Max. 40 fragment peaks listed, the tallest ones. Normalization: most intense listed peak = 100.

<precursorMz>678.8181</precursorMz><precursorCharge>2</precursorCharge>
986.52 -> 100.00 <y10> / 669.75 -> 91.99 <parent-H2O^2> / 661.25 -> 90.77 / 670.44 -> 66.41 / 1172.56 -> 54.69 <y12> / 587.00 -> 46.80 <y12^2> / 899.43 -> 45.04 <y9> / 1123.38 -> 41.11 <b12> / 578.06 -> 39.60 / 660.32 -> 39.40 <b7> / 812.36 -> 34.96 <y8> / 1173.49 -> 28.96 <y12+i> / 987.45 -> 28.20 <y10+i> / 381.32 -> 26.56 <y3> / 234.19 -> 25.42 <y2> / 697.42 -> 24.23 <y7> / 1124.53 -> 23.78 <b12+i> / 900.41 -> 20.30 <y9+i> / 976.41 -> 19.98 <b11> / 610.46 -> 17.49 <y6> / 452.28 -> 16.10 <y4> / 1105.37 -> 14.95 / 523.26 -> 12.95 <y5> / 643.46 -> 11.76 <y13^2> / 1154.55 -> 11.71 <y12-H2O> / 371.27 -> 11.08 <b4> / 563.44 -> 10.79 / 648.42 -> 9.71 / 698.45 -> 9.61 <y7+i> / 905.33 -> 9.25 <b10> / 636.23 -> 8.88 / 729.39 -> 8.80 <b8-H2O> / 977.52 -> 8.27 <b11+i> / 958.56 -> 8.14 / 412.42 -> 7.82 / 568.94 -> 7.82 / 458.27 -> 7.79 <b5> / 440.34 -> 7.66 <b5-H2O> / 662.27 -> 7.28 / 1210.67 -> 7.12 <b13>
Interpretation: ALGQ(+0.98)SSDSSAAFSK
P(correct): 95%
Other possibilities: nothing close
Modifications: deamidation on Q4 | Precursor mass error: +0.9 ppm | Explained intensity: 74% | Bonds covered: 12 of 13 | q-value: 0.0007 | Organism: Butyrivibrio fibrisolvens | Precursor neutral mass: 1355.622 Da

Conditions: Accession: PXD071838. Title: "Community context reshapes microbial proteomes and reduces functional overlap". The enzyme used for digestion was trypsin. The experiment used CID for fragmentation. Fragment tolerance: 0.5 m/z.